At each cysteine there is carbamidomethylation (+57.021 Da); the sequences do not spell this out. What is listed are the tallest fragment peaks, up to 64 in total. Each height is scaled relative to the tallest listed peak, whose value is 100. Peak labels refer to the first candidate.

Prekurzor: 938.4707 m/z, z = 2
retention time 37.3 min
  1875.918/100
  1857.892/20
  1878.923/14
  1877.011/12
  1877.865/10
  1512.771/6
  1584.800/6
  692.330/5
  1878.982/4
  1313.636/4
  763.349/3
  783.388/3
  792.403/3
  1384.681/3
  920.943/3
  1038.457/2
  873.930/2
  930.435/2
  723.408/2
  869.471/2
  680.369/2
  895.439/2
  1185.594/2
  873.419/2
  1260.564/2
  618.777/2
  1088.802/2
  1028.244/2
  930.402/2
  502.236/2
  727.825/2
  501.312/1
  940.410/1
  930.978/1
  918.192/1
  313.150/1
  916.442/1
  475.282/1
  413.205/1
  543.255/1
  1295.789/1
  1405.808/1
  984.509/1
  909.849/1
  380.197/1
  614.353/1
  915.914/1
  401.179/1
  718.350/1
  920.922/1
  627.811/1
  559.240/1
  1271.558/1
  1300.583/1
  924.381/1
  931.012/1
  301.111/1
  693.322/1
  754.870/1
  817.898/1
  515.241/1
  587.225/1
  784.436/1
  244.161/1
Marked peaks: y4 at 475.282; y6 +TF at 723.408; y8 +NF at 984.509; y11 +EAE at 1313.636; y12 +A at 1384.681; y13 +K at 1512.771; y14 2+ +A at 792.403; y15 2+ +Y at 873.930; b6 at 692.330; b7 +A at 763.349; y14-H2O 2+ at 783.388; b11-H2O 2+ at 618.777; precursor at 1875.918
Top candidate: EYAKAEAENFTFNTIK
Certainty: 90%
PTMs: none | Formula: C85H126N20O28 | Precursor mass error: +11.6 ppm | Backbone bonds with an ion: 10 of 15 | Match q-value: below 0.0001 | Organism: Chryseobacterium nematophagum | Observed mass: 1874.927 Da | Residues the ladder does not order: N9-F10, T11-F12, N13-K16

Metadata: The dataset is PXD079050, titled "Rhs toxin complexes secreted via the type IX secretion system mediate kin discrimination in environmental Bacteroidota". The sample under study is from Chryseobacterium nematophagum. Sample conditions: material: culture supernatant (secreted proteins); time: overnight culture; extract: TCA precipitation. Peptides were generated by digestion with trypsin. Tandem mass spectra were obtained on timsTOF HT.